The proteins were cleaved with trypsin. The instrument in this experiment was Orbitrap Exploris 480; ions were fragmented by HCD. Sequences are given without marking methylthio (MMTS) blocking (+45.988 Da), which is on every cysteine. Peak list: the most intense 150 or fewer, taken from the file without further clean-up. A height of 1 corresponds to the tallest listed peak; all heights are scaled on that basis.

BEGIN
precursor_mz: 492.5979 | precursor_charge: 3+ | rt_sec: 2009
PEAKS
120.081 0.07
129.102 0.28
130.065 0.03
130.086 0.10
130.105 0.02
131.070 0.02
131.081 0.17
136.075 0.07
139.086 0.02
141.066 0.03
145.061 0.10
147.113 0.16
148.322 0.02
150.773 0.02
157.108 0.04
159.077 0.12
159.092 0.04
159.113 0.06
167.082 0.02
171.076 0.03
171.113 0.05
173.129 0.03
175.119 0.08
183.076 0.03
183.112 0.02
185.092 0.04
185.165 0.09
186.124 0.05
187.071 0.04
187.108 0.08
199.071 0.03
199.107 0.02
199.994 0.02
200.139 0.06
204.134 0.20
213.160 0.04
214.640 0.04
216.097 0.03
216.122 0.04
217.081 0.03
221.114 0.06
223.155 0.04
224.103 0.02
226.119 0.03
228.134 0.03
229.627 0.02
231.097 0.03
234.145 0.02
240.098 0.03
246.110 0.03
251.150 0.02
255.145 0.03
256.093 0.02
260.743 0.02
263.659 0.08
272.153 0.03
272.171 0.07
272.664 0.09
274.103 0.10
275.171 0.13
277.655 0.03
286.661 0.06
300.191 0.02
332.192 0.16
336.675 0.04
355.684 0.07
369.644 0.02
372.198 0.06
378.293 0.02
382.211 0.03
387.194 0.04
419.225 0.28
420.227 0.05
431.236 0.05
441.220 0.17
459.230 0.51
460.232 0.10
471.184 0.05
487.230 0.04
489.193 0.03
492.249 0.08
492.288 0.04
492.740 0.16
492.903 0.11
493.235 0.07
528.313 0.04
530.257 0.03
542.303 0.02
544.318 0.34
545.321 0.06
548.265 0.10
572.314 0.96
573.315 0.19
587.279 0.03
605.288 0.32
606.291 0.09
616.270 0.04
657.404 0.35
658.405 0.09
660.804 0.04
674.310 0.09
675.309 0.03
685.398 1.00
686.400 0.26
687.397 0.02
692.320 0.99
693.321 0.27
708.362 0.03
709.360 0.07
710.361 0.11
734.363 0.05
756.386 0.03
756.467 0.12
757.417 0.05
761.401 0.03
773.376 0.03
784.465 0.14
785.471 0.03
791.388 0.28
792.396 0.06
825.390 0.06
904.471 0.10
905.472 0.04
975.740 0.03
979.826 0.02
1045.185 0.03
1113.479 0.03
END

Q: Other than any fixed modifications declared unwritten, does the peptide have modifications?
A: No, none to report.

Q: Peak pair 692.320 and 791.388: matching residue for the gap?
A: The peaks are 99.068 apart, matching valine (V) with residue mass 99.068.

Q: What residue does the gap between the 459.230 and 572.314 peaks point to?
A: Gap of 113.084 observed, consistent with residue mass 113.084 for leucine or isoleucine (L/I).

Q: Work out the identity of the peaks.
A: 147.113 y1 | 204.134 y2 | 275.171 y3 | 332.192 y4 | 419.225 y5 | 548.265 y6 | 605.288 y7 | 692.320 y8 | 791.388 y9 | 904.471 y10 | 372.198 b3 | 459.230 b4 | 572.314 b5 | 286.661 b5^2 | 685.398 b6 | 784.465 b7 | 129.102 y1-H2O | 130.086 y1-NH3 | 186.124 y2-H2O | 187.108 y2-NH3 | 530.257 y6-H2O | 587.279 y7-H2O | 674.310 y8-H2O | 773.376 y9-H2O | 387.194 y9-H2O^2 | 441.220 b4-H2O | 221.114 b4-H2O^2 | 277.655 b5-H2O^2 | 431.236 a4 | 544.318 a5 | 657.404 a6 | 756.467 a7 | 145.061 int SG | 159.077 int GE-CO | 185.165 int LV-CO | 187.071 int GE | 199.071 int ES-H2O | 213.160 int LV | 216.097 int SQ | 217.081 int ES | 256.093 int SGE-H2O | 274.103 int SGE | 300.191 int LVS | 130.105 y1-H2O+i | 420.227 y5+i | 460.232 b4+i | 545.321 a5+i | 573.315 b5+i | 606.291 y7+i | 658.405 a6+i | 675.309 y8-H2O+i | 686.400 b6+i | 687.397 b6+2i | 693.321 y8+i | 785.471 b7+i | 792.396 y9+i | 905.472 y10+i

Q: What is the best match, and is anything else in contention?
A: RSQSILVSGESGAGK
Match probability: 99%

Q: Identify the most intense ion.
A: m/z 685.398 is b6: the first 6 residues (RSQSIL), charge 1+.

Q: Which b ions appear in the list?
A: b3, b4, b5, b6 and b7.